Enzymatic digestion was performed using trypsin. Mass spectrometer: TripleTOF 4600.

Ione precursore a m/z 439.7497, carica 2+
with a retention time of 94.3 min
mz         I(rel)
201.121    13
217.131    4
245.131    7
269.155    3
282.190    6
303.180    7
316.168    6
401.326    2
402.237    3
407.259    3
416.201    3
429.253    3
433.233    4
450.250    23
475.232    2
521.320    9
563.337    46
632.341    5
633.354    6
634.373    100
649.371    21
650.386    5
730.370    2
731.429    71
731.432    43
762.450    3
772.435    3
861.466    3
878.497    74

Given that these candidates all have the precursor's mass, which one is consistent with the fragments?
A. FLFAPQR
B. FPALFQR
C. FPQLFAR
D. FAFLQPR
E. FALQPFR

Option B.

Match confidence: 99%
Peaks accounted for: 634.373 = y5 | 878.497 = precursor | 731.429 = y6 | 563.337 = y4 | 450.250 = y3 | 245.131 = b2 | 303.180 = y2 | 316.168 = b3 | 429.253 = b4